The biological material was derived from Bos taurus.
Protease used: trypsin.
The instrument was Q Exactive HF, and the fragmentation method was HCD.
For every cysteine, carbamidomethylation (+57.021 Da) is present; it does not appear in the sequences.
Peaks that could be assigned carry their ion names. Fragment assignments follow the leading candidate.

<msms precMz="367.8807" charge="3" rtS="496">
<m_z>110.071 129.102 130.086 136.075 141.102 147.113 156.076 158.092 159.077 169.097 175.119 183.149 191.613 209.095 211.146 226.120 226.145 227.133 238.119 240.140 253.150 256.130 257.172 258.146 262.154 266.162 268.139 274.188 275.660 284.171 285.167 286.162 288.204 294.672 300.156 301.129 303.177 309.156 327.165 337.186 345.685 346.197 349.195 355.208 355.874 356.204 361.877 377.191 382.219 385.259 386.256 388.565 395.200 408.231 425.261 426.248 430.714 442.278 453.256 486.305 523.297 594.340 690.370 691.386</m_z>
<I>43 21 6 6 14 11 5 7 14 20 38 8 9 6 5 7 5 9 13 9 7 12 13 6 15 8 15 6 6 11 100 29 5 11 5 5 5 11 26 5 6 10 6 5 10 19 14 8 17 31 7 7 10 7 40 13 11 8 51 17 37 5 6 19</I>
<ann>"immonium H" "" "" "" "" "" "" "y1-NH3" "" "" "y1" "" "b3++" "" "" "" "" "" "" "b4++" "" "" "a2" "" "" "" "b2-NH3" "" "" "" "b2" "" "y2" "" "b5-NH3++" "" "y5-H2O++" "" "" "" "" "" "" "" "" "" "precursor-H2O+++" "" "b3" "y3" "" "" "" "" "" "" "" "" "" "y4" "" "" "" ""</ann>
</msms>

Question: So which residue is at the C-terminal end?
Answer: Arginine (R)

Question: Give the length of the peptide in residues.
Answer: It has 9 residues.

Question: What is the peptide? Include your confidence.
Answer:
1) QRPPHTPLR - confident, 99%

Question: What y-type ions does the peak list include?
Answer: y1, y2, y3 and y4.

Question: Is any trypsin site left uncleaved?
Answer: No.

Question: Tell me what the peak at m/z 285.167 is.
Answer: It is b2 at m/z 285.167: the first 2 residues (QR), charge 1+.